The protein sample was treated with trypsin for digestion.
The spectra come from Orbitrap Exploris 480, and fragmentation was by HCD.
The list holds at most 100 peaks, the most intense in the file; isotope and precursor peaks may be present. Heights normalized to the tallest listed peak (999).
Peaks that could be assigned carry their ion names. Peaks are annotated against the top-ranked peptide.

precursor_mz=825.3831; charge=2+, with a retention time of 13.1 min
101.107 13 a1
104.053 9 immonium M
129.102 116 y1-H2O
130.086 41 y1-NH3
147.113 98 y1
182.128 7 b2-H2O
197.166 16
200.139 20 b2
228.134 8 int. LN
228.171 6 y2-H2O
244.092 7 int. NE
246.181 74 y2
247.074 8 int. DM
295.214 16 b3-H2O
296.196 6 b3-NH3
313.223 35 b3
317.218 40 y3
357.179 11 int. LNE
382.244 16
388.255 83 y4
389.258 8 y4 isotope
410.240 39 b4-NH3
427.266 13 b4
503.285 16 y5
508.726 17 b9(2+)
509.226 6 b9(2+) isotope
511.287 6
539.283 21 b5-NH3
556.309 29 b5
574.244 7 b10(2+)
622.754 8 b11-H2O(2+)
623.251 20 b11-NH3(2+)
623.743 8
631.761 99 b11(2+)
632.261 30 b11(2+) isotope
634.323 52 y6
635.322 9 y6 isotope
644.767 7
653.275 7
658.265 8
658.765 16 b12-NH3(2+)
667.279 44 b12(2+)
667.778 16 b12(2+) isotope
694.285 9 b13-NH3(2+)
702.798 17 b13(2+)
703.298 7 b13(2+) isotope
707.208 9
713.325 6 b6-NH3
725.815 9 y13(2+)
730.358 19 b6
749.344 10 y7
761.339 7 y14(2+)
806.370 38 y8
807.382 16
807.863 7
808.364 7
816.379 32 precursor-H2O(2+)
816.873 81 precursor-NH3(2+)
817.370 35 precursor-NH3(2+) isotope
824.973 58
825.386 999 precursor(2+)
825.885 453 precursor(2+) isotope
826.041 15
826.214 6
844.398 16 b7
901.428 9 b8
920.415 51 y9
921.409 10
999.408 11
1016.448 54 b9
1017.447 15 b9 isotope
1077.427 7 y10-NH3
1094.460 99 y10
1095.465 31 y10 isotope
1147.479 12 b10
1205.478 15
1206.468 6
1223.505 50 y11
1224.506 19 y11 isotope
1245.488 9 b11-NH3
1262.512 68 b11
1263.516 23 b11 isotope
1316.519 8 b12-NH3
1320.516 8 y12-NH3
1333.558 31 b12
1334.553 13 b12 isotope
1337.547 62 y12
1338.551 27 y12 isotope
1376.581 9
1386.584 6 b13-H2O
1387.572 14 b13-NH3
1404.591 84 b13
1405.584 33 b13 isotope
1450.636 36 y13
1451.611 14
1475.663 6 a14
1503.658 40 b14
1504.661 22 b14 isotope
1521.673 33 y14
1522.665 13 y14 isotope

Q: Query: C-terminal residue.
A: Lysine, symbol K.

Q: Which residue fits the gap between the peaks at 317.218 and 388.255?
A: Subtraction gives 71.037, which matches the residue mass of alanine (A) (71.037).

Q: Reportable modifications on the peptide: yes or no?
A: Yes, this peptide carries propionamide on C6.

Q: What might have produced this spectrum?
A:
#1 KALNEC[+71.0371]NGDMDAAVK [90%]

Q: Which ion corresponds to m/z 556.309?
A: The signal at m/z 556.309 is annotated b5: the first 5 residues (KALNE), charge 1+.

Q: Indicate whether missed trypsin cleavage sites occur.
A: 1, namely after K1.